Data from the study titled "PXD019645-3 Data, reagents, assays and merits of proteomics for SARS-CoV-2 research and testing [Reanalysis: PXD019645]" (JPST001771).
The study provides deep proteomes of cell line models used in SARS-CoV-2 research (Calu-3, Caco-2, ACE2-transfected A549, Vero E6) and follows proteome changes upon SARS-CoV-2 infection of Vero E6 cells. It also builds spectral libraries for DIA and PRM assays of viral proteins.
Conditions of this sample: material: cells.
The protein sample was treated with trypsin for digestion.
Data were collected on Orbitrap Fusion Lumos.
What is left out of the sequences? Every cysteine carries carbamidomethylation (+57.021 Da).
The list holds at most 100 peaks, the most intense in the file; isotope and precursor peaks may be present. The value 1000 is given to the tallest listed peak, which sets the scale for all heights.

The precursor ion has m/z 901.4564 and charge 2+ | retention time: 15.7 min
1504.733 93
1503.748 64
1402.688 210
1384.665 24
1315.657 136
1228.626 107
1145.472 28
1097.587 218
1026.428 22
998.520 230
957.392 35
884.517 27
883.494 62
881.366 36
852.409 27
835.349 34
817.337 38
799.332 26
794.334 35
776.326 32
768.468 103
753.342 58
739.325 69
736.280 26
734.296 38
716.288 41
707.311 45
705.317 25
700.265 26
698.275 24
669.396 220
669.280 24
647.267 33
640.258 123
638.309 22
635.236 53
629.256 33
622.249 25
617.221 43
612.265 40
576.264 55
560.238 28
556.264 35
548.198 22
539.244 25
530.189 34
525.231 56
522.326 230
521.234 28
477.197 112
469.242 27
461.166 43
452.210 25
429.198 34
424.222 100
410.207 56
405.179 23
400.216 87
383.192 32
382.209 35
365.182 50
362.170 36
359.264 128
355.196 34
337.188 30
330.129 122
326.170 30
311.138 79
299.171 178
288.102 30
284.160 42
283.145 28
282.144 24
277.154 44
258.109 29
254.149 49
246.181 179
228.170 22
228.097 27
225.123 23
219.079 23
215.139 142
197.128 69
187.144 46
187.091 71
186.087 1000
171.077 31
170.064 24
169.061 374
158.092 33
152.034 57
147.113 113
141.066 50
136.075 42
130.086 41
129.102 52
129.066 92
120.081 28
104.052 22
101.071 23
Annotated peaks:
y1 147.113
y2 246.181
y3 359.264
y4 522.326
y5 669.396
y6 768.468
y7 883.494
y8 998.520
y9 1097.587
y10 1228.626
y11 1315.657
y12 1402.688
y13 1503.748
b2 186.087
b3 299.171
b4 400.216
b7 705.317
y1-H2O 129.102
y1-NH3 130.086
y2-H2O 228.170
b2-NH3 169.061
b3-NH3 282.144
b4-H2O 382.209
b4-NH3 383.192
b5-H2O 469.242
a2 158.092
int LT-CO 187.144
int LT-H2O 197.128
int LT 215.139
int SM 219.079
int YI 277.154
int FY-CO 283.145
int FY 311.138
int VDD 330.129
int DVF 362.170
int SSMV 405.179
int VFY 410.207
int FYI 424.222
int VDDV 429.198
int MVDD 461.166
int DDVF 477.197
int DVFY 525.231
imm Q 101.071
imm M 104.052
imm F 120.081
imm Y 136.075
b2-NH3 M+1 170.064
b2 M+1 187.091
Candidates, best first:
  GQLTSSMVDDVFYIVK [0.99]
Monoisotopic mass: 1800.8968 Da | Mass error: +0.8 ppm | Bond coverage: 14 of 15 | Stretches of unproven order: G1-Q2